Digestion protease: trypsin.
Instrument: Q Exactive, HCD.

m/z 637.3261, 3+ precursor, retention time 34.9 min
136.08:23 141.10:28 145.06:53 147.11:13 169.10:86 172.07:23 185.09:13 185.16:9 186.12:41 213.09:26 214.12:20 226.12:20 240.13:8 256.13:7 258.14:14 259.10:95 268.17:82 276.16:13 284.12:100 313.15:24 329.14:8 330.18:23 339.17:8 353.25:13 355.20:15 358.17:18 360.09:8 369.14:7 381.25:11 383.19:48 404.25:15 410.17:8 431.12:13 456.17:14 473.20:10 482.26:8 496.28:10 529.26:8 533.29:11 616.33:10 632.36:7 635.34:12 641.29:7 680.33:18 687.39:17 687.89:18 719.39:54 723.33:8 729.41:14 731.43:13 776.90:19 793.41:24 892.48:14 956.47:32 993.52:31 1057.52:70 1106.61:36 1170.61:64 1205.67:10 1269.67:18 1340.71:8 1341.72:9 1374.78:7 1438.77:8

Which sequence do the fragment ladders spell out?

The neutral mass of the precursor (m/z 637.3261, 3+) is 1908.956 Da.

In the y series, reading runs from the C-terminus and begins at water plus a proton (19.018):
y1 147.11: +128.09 = K
y2 276.16: +129.05 = E
y3 404.25: +128.09 = K
y4 533.29: +129.04 = E
y5 680.33: +147.04 = M(+15.99)
y6 793.41: +113.08 = L/I
y7 956.47: +163.06 = Y
y8 1057.52: +101.05 = T
y9 1170.61: +113.09 = L/I
y10 1269.67: +99.06 = V
y11 1340.71: +71.04 = A
The last y ion falls 569.25 short of MH+, which corresponds to a gap (residues unknown)

b ions, from the N-terminus, starting at a proton (1.007):
b2 145.06: +144.05 = a gap consistent with G + S
b3 259.10: +114.04 = N
b4 358.17: +99.07 = V
b5 473.20: +115.03 = D
b7 641.29: +168.09 = a gap consistent with A + P

b 473.20 plus y 1340.71 differs from the neutral mass plus two protons by 97.06 = P

The steps fix [144.05]NVDPAVLTYLM[+15.9949]EKEK, where a mass stands for residues that they leave open. L = Leu or Ile.

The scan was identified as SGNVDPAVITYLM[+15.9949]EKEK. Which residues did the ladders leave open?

144.05: SG, 144.053 by calculation
The peptide's calculated mass is 1908.950 Da.

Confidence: very high
Peaks accounted for:
136.08 → imm Y
141.10 → int PA-CO
145.06 → b2
147.11 → y1
169.10 → int PA
172.07 → int GN
185.09 → int DP-CO
186.12 → int NV-CO
213.09 → int DP
214.12 → int NV
258.14 → y2-H2O
259.10 → b3
268.17 → int PAV
276.16 → y2
284.12 → int DPA
329.14 → int NVD
330.18 → a4
358.17 → b4
381.25 → int PAVI
383.19 → int VDPA
404.25 → y3
456.17 → b5-NH3
473.20 → b5
529.26 → y8²⁺
533.29 → y4
616.33 → y5-CH4SO
635.34 → y10²⁺
641.29 → b7
680.33 → y5
687.39 → y12-CH4SO²⁺
687.89 → y12-CH4SO²⁺ isotope
719.39 → y12²⁺
723.33 → b8-NH3
729.41 → y6-CH4SO
776.90 → y13²⁺
793.41 → y6
892.48 → y7-CH4SO
956.47 → y7
993.52 → y8-CH4SO
1057.52 → y8
1106.61 → y9-CH4SO
1170.61 → y9
1205.67 → y10-CH4SO
1269.67 → y10
1340.71 → y11
1341.72 → y11 isotope